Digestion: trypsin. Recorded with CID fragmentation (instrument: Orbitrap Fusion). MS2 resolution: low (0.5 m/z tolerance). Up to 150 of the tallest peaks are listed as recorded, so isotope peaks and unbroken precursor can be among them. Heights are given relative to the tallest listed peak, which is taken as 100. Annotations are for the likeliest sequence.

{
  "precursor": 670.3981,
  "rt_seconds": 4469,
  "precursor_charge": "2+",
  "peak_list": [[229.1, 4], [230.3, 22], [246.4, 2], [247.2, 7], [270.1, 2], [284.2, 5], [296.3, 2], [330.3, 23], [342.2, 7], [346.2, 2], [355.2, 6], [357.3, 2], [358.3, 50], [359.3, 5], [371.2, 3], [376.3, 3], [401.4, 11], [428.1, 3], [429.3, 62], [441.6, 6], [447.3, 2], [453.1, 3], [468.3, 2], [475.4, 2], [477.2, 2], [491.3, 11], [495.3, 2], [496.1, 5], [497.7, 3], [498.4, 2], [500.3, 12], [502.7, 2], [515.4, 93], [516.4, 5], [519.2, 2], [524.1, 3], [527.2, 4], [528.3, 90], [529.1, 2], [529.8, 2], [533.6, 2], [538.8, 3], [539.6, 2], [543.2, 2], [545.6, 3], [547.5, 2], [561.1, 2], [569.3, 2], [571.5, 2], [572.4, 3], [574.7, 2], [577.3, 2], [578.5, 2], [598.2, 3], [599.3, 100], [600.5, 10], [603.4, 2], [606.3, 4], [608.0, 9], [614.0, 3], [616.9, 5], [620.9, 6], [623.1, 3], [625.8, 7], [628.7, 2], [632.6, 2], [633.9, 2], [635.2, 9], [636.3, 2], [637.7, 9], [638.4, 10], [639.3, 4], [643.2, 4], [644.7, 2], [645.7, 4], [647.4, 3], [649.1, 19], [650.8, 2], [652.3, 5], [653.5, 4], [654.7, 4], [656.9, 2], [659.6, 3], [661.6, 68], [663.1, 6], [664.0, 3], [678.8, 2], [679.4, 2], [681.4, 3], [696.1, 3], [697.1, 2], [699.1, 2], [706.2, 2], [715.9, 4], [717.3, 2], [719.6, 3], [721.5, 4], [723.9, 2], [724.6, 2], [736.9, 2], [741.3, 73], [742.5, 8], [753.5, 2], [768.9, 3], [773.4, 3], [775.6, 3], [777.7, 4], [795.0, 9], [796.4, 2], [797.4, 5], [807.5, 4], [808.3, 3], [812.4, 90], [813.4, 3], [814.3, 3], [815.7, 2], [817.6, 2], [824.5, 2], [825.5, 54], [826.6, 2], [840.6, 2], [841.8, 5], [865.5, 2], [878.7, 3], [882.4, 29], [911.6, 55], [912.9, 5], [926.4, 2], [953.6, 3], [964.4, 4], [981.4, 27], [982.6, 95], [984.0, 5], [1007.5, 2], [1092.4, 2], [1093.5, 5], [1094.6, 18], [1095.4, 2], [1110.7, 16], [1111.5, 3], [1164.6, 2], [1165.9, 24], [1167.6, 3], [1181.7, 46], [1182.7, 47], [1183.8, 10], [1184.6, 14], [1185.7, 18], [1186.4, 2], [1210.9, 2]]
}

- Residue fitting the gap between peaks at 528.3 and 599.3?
  The gap is 71.0, which matches alanine (A), residue mass 71.0.

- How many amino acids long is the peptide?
  11 residues in total.

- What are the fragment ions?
  359.3: y(3)+ +LAR | 515.4: y(5)+ +GV | 741.3: y(7)+ +PE | 812.4: y(8)+ +A | 911.6: y(9)+ +V | 982.6: y(10)+ +A | 358.3: b(1)+ +(tmt)-Q | 429.3: b(2)+ +A | 528.3: b(3)+ +V | 599.3: b(4)+ +A | 825.5: b(6)+ +PE | 882.4: b(7)+ +G | 981.4: b(8)+ +V | 1094.6: b(9)+ +L | 229.1: y(2)-NH3+ | 342.2: y(3)-NH3+ | 807.5: b(6)-H2O+ | 330.3: a(1)+ | 500.3: a(3)+ | 953.6: a(8)+ | 661.6: prec-H2O++ | 516.4: y(5)+ 13C | 742.5: y(7)+ 13C | 813.4: y(8)+ 13C | 826.6: b(6)+ 13C

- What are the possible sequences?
  1. (tmt)-QAVAPEGVLAR (0.99)

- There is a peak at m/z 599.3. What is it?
  The annotation at m/z 599.3 is b(4)+, which stands for the first 4 residues (QAVA), charge 1+.

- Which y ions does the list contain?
  y3, y5, y7, y8, y9 and y10.

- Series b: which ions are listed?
  b1, b2, b3, b4, b6, b7, b8 and b9.